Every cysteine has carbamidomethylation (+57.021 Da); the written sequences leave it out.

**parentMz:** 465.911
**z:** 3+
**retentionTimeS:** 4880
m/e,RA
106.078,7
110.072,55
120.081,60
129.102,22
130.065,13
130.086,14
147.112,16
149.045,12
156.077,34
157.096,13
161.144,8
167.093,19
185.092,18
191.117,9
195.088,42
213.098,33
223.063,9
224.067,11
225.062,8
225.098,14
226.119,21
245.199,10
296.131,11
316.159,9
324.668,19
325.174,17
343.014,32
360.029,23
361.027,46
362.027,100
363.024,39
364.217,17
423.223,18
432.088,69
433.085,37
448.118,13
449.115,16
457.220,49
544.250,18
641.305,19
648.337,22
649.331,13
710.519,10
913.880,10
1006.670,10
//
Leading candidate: GHTKLAFPSPFGH [0.99]
Formula: C66H94N18O16; Calculated mass: 1394.7095 Da; Matched intensity: 31%; Bonds covered: 6 of 12; Cleavage: one end was not made by the enzyme; Order not shown by the fragments: G1-H2, T3-F7, P10-F11
Assignments:
| m/z | ion |
|---|---|
| 110.072 | imm. H |
| 120.081 | imm. F |
| 156.077 | y1 |
| 167.093 | a2 |
| 195.088 | b2 |
| 213.098 | y2 |
| 457.220 | y4 |
| 544.250 | y5 |
| 641.305 | y6 |

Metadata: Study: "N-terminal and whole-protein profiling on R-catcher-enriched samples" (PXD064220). The digesting enzyme was trypsin. Acquisition: HCD on Q Exactive.